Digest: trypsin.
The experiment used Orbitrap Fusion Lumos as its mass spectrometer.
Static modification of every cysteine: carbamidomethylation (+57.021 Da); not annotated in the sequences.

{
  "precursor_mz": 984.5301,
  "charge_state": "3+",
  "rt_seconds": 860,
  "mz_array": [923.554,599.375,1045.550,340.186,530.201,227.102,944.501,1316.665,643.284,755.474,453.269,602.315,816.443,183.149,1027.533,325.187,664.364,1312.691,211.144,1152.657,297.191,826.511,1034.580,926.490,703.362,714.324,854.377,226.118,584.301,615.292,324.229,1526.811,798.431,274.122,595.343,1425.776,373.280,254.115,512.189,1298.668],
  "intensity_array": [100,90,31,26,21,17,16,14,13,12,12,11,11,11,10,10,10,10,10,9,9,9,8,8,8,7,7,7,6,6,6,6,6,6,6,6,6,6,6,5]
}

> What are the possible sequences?
KDGSTLTLQTPSSPILCTQPAGVPEILK - almost certain, 99%

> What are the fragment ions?
373.280 [y_3] | 599.375 [y_5] | 755.474 [y_7] | 826.511 [y_8] | 923.554 [y_9] | 1152.657 [y_11] | 1312.691 [y_12] | 1425.776 [y_13] | 602.315 [b_6] | 703.362 [b_7] | 816.443 [b_8] | 944.501 [b_9] | 1045.550 [b_10] | 1316.665 [b_13] | 1526.811 [b_15] | 453.269 [y_9-H2O^2] | 1034.580 [y_10-NH3] | 226.118 [b_2-H2O] | 227.102 [b_2-NH3] | 584.301 [b_6-H2O] | 798.431 [b_8-H2O] | 926.490 [b_9-H2O] | 1027.533 [b_10-H2O] | 1298.668 [b_13-H2O] | 183.149 [int(PI-CO)] | 211.144 [int(PI)] | 274.122 [int(LC)] | 324.229 [int(PIL)] | 325.187 [int(PAGV)] | 340.186 [int(PEI)] | 595.343 [int(PSSPIL)]

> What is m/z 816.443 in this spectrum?
The identity of the m/z 816.443 peak is b_8: the first 8 residues (KDGSTLTL), charge 1+.

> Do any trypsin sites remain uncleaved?
The enzyme failed to cut after K1, giving a count of 1.

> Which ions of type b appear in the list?
b6, b7, b8, b9, b10, b13 and b15.